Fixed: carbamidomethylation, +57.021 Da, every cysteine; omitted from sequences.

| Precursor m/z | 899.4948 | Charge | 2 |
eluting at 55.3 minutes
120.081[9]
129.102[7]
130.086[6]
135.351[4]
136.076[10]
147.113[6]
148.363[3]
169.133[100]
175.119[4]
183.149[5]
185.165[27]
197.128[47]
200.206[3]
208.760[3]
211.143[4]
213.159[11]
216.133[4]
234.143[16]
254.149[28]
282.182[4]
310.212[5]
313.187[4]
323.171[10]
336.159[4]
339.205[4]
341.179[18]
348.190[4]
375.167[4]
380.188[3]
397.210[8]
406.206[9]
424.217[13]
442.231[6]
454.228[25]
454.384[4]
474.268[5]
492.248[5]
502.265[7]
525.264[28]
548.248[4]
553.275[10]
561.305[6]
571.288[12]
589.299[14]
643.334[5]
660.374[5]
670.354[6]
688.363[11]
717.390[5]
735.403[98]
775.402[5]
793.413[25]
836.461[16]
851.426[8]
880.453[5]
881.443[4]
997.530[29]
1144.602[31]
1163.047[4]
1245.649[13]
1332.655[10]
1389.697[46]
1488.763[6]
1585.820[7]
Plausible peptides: {"LVPVGSTFVYPIAGYSK": 0.99}
Calculated mass: 1796.9713 Da; Error: +2.1 ppm; Bonds covered: 12 of 16; Measured neutral mass: 1796.975 Da
Assignments:
- F immonium, 120.08
- y1-H2O, 129.10
- y1-NH3, 130.09
- Y immonium, 136.08
- y1, 147.11
- int. VP-CO, 169.13
- int. PI-CO, 183.15
- a2, 185.17
- int. VP, 197.13
- int. PI, 211.14
- b2, 213.16
- y2-H2O, 216.13
- y2, 234.14
- int. PVG, 254.15
- int. PIA, 282.18
- b3, 310.21
- int. PVGS, 341.18
- int. TFV, 348.19
- y3, 397.21
- int. PVGST, 442.23
- y4, 454.23
- int. PIAGY, 502.27
- y5, 525.26
- int. PVGSTF, 589.30
- y7-H2O, 717.39
- y7, 735.40
- y15++, 793.41
- y8-H2O, 880.45
- y8-NH3, 881.44
- y9, 997.53
- y10, 1144.60
- y11, 1245.65
- y13, 1389.70
- y14, 1488.76
- y15, 1585.82

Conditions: Enzyme: trypsin. MS instrument: Q Exactive | fragmentation: HCD.